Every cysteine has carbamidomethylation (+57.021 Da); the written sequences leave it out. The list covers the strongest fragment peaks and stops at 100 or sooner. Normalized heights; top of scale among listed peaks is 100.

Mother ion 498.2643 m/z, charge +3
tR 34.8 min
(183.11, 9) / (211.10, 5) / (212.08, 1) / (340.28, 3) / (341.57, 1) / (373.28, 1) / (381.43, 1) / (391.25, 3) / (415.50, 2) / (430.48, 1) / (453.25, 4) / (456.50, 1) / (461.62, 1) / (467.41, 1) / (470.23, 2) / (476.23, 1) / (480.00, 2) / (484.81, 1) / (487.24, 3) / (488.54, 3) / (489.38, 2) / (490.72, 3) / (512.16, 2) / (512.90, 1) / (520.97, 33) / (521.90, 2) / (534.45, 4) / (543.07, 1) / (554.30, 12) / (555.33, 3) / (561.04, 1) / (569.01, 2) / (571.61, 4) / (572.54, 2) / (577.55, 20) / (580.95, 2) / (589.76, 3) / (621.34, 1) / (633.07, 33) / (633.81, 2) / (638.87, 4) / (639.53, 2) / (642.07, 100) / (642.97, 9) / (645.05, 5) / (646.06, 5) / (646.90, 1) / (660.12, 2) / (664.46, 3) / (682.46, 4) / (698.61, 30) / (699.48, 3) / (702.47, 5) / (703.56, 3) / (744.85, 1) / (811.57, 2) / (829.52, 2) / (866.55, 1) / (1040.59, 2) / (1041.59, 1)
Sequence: PIELPNFKYSER
Confidence: confident
PTMs: none | Formula: C69H105N17O20 | Error: -0.7 ppm | Share of listed intensity explained: 73% | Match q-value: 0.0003 | Source protein: Dihydrolipoyl dehydrogenase (pdhD, P21880) | Position in protein: 151-162 | Protein's organism: Bacillus subtilis | Observed mass: 1491.771 Da | Stretches of unproven order: P5-N6, S10-R12
Labelled peaks:
391.25: y3 +SER
554.30: y4 +Y
682.46: y5 +K
1040.59: y8 +PNF
520.97: y8++
577.55: y9++ +L
642.07: y10++ +E
698.61: y11++ +I
211.10: b2 +PI
340.28: b3 +E
453.25: b4 +L
664.46: b6 +PN
633.07: y10-H2O++
183.11: a2
555.33: y4 isotope
1041.59: y8 isotope

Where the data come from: organism=Bacillus subtilis subsp. subtilis str. 168. The proteins underwent trypsin digestion. Ion dissociation was performed by CID. Low-resolution MS/MS; allow 0.5 m/z on fragment masses.